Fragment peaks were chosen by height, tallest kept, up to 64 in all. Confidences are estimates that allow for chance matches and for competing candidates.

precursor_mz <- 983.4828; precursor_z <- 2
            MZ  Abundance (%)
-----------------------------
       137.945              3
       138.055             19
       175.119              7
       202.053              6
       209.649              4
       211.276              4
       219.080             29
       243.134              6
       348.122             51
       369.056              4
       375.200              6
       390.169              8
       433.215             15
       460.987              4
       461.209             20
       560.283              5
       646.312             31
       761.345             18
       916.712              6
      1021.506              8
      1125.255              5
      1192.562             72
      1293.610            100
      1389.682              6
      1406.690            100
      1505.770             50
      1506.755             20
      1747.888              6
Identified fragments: 175.119 = y(1), 375.200 = y(3), 646.312 = y(6), 761.345 = y(7), 1021.506 = y(9), 1192.562 = y(11), 1293.610 = y(12), 1406.690 = y(13), 1505.770 = y(14), 1747.888 = y(16), 219.080 = b(2), 348.122 = b(3), 461.209 = b(4), 560.283 = b(5), 1389.682 = y(13)-NH3, 433.215 = a(4), 243.134 = EI internal, 390.169 = M(ox)EI internal
Match: AM(ox)EIVLTGNFIDAAEAER - 0.99
PTMs: oxidation on M2; Molecular formula: C84H136N22O30S; Cleavages seen: 11 of 17; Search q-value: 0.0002; Organism: Trichoplusia ni; Measured neutral mass: 1964.951 Da; Residues whose order the peaks leave open: A1-M2, G8-N9, F10-I11, A13-E15, A16-E17

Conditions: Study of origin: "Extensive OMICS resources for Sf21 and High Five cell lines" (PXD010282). Species listed for the study: Spodoptera frugiperda and Trichoplusia ni. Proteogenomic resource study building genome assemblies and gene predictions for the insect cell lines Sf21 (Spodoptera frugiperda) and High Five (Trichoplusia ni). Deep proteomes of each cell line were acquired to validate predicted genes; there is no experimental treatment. Experimental condition: strain: High Five; material: cells; extract: tryptic peptides, high pH reversed-phase prefractionated; method: MaxQuant Andromeda peak list, HCD FTMS. The sample was digested using trypsin. The peak lists were processed by MaxQuant, which moves fragments of known charge to their 1+ m/z.